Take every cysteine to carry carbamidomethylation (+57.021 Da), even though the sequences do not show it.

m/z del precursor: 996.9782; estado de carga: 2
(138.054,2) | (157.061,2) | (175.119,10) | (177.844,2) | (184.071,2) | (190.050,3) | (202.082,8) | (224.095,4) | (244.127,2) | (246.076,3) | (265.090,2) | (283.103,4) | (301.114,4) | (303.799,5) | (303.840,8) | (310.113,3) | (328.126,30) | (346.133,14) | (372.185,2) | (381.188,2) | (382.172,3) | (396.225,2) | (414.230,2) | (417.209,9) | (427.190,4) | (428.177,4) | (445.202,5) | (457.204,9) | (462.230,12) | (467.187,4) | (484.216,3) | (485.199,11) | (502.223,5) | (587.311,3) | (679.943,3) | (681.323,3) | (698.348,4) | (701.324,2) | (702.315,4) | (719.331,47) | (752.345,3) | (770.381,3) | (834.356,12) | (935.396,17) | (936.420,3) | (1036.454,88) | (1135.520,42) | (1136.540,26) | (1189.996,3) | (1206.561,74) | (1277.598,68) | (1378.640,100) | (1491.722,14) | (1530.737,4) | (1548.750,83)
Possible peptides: no confident match

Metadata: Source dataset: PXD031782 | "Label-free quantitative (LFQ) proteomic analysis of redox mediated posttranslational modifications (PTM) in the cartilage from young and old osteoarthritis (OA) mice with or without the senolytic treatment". organism=Mus musculus. Sample details: strain: C57BL/6; material: knee joint cartilage; health: osteoarthritis (anterior cruciate ligament transection). The digestion used trypsin. Which instrument? Q Exactive HF.